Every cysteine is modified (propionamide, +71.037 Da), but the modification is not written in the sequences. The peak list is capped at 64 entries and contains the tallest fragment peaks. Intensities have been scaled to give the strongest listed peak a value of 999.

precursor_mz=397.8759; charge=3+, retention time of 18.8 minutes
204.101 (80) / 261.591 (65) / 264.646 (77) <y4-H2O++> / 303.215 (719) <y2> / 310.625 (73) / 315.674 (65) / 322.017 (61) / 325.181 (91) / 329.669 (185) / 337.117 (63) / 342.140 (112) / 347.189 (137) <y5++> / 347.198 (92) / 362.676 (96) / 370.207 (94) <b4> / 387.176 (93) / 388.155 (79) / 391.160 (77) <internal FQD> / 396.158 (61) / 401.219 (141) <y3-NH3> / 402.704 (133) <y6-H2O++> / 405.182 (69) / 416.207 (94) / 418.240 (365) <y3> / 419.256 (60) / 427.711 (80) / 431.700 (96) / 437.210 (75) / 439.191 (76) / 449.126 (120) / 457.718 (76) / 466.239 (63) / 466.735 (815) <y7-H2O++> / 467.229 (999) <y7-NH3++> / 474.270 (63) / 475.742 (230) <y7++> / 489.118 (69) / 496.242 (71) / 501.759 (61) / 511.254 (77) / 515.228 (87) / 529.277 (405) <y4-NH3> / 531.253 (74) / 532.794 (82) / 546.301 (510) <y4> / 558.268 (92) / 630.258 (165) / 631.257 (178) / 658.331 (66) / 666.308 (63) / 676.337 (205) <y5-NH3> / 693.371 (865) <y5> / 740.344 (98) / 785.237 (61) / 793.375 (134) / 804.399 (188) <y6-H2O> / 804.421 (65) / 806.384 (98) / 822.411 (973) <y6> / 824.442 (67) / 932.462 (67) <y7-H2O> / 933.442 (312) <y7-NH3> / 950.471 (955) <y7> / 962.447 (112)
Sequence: AGIQEFQDKR
Conf.: very high
Theoretical neutral mass: 1190.6044 Da
Mass error: +1.2 ppm
Matched intensity: 68%
Bonds covered: 6 of 9
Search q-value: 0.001
Source protein: Synaptojanin-1 (SYNJ1, O43426)
Location: 569-578
Measured neutral mass: 1190.606 Da
Order not shown by the fragments: A1-I3, K9-R10

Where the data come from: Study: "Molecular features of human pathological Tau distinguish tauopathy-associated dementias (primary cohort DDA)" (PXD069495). Origin (species): Homo sapiens. Conditions of this sample: material: cerebral cortex; clinical group: Alzheimer disease; extract: sarkosyl-insoluble fraction. Digestion enzyme: trypsin. The instrument in this experiment was timsTOF Pro.